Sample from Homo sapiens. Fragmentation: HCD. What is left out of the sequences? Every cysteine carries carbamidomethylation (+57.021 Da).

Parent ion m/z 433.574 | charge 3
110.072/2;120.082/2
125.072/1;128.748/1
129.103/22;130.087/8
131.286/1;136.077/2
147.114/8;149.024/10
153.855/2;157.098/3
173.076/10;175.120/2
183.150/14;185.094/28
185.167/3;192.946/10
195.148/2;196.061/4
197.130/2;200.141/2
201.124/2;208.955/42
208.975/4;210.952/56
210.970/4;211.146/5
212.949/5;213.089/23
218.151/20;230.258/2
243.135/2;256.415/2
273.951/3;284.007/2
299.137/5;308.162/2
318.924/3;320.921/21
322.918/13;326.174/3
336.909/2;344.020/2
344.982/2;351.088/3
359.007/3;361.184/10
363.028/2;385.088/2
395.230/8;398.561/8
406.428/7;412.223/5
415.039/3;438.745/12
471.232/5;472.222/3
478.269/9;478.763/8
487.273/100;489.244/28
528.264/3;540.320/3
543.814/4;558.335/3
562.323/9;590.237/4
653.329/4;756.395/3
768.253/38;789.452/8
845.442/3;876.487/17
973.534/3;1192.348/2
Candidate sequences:
- N(deam)PIPSNLKSEAK (confidence 0.99)
PTMs: deamidation on N1; Formula: C56H95N15O20; Matched intensity: 48%; Cleavages seen: 7 of 11; Source protein: SH3 domain-containing YSC84-like protein 1 (SH3YL1, Q96HL8); Precursor neutral mass: 1297.700 Da
Fragment assignments: y9^2 at 487.273, a2 at 185.094, b2 at 213.089, y1-H2O at 129.103, y2 at 218.151, y8 at 876.487, internal PI-CO at 183.150, y8^2 at 438.745, y9-H2O^2 at 478.269, y5 at 562.323, y7 at 789.452, y1-NH3 at 130.087, y1 at 147.114, y9-NH3^2 at 478.763, y7^2 at 395.230, internal PI at 211.146, internal IPSN at 412.223, internal PSN at 299.137, y10^2 at 543.814, b2-NH3 at 196.061, y9 at 973.534, b3 at 326.174, internal PSNLK at 540.320, y2-H2O at 200.141, b3-H2O at 308.162, y2-NH3 at 201.124